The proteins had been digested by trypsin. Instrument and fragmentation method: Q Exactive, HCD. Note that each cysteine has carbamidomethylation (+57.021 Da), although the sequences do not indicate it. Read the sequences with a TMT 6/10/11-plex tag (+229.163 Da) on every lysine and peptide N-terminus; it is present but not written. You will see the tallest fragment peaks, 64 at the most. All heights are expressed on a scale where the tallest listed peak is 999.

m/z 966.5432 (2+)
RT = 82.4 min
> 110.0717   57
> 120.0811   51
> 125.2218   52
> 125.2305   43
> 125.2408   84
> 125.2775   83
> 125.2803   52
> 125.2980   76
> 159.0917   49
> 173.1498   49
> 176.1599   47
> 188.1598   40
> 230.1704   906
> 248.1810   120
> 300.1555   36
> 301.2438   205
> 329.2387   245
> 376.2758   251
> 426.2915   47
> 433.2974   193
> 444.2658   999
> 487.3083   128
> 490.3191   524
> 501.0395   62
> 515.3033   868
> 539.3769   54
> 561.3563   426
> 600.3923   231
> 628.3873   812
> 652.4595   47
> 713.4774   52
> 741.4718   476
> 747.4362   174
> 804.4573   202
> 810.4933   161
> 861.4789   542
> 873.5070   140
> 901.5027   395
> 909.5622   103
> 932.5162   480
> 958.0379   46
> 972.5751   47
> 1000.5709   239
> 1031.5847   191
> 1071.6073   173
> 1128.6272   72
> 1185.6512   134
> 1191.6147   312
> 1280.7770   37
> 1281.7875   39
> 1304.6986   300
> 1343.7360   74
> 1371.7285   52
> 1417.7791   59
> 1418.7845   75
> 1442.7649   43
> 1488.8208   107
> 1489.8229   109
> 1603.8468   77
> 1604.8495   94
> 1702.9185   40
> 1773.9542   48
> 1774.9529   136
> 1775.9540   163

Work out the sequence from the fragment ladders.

Precursor (2+) at m/z 966.5432: neutral mass 1931.072 Da.

y ladder, read from the C-terminal end, beginning with water plus a proton (19.018):
y1 376.2758: +357.2580 = K(+229.16)
y2 433.2974: +57.0216 = G
y3 490.3191: +57.0217 = G
y4 561.3563: +71.0372 = A
y5 747.4362: +186.0799 = W
y6 804.4573: +57.0211 = G
y7 861.4789: +57.0216 = G
y8 932.5162: +71.0373 = A
y9 1031.5847: +99.0685 = V
y10 1191.6147: +160.0300 = C(+57.02)
y11 1304.6986: +113.0839 = L/I
y12 1417.7791: +113.0805 = L/I
y13 1488.8208: +71.0417 = A
y14 1603.8468: +115.0260 = D
Mass difference, last y ion to MH+: 328.23 = V with the terminal +229.16

With a proton (1.007) as the starting point, the b ladder from the N-terminus reads:
b1 329.2387: +328.2314 = V with the terminal +229.16
b2 444.2658: +115.0271 = D
b3 515.3033: +71.0375 = A
b4 628.3873: +113.0840 = L/I
b5 741.4718: +113.0845 = L/I
b6 901.5027: +160.0309 = C(+57.02)
b7 1000.5709: +99.0682 = V
b8 1071.6073: +71.0364 = A
b9 1128.6272: +57.0199 = G
b10 1185.6512: +57.0240 = G
b11 1371.7285: +186.0773 = W
b12 1442.7649: +71.0364 = A
MH+ less water exceeds the last b ion by 471.30, corresponding to a gap (could be K(+229.16) + N, in either order)

The spectrum matches VDAILCVAGGWAGGK, whose calculated mass is 1931.070 Da. Caveat: nothing in these steps tells L from I.

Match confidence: secure, 99%
Peak identities: 444.27: b_2, 230.17: tag ion, 515.30: b_3, 628.39: b_4, 861.48: y_7, 490.32: y_3, 932.52: y_8, 741.47: b_5, 561.36: y_4, 901.50: b_6, 1191.61: y_10, 1304.70: y_11, 376.28: y_1, 329.24: b_1, 1000.57: b_7, 600.39: a_4, 301.24: a_1, 804.46: y_6, 433.30: y_2, 1031.58: y_9, 747.44: y_5, 1071.61: b_8, 873.51: a_6, 1185.65: b_10, 487.31: a_3, 1489.82: y_13 isotope, 1488.82: y_13, 1604.85: y_14 isotope, 1603.85: y_14, 1418.78: y_12 isotope, 1343.74: a_11, 1128.63: b_9, 1417.78: y_12, 713.48: a_5, 1371.73: b_11, 159.09: immonium W, 972.58: a_7, 958.04: precursor-NH3++, 1442.76: b_12, 300.16: internal DAI